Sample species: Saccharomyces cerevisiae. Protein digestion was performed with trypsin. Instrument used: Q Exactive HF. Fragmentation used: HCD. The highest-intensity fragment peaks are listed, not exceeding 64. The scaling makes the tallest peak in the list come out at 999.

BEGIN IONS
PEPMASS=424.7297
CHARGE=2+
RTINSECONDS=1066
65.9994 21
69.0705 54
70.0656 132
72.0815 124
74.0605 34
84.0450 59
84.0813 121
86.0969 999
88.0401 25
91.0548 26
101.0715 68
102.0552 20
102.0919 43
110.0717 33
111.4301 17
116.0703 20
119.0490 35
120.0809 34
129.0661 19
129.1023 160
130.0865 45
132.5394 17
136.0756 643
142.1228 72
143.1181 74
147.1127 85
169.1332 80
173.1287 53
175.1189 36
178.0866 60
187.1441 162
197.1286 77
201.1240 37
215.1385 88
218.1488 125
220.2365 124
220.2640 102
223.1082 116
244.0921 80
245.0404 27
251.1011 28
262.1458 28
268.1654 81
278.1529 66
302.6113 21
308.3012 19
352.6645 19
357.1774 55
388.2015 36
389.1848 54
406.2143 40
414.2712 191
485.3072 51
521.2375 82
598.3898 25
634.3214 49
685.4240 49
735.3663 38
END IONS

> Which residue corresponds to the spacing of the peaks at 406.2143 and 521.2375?
The gap amounts to 115.0232; the matching residue is aspartate (D) at residue mass 115.0269.

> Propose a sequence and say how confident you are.
ITIDQMK (99%)

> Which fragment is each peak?
imm. L/I = 86.0969; a2 = 187.1441; y1-H2O = 129.1023; imm. K-NH3 = 84.0813; b2 = 215.1385; y1 = 147.1127; y4 = 521.2375; b2-H2O = 197.1286; imm. Q = 101.0715; y2 = 278.1529; imm. Q-NH3 = 84.0450; int. IDQ = 357.1774; y3-NH3 = 389.1848; y5 = 634.3214; y1-NH3 = 130.0865; y3 = 406.2143; y6 = 735.3663; y3-H2O = 388.2015; imm. T = 74.0605; imm. D = 88.0401